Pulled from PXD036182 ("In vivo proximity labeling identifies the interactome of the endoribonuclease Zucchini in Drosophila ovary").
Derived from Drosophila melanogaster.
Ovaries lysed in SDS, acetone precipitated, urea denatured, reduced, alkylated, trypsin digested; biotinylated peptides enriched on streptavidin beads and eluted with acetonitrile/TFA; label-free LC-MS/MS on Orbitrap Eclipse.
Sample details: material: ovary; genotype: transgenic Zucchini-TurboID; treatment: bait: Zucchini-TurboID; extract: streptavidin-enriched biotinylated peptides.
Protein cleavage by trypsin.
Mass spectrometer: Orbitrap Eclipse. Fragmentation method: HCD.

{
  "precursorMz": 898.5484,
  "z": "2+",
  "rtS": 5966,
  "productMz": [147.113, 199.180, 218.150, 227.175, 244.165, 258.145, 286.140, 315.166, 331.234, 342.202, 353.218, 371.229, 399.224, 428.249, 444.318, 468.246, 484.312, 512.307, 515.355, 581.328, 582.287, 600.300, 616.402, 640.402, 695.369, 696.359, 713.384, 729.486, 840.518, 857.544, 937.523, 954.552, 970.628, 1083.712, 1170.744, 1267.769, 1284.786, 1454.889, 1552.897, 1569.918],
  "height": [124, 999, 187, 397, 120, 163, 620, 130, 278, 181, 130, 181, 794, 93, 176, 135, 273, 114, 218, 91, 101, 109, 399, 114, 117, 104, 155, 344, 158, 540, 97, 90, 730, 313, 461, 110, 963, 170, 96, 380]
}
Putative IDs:
1. IIDGINSLLQLTALLAK | 99%
Modifications: none
Monoisotopic mass: 1795.0819 Da
Error: +0.2 ppm
Matched intensity: 89%
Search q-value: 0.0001
Species: Drosophila melanogaster
Order not fixed by the main ion series: none
Peak assignments: [(199.180, "a2"), (1284.786, "y12"), (399.224, "b4"), (970.628, "y9"), (286.140, "int(IDG)"), (857.544, "y8"), (1170.744, "y11"), (616.402, "y6"), (227.175, "b2"), (1569.918, "y15"), (729.486, "y7"), (1083.712, "y10"), (331.234, "y3"), (484.312, "a5"), (515.355, "y5"), (218.150, "y2"), (342.202, "b3"), (371.229, "a4"), (444.318, "y4"), (1454.889, "y14"), (840.518, "y8-NH3"), (713.384, "b7"), (315.166, "int(INS)"), (147.113, "y1"), (695.369, "b7-H2O"), (512.307, "b5"), (1267.769, "y12-NH3"), (696.359, "b7-NH3"), (1552.897, "y15-NH3"), (428.249, "int(INSL)")]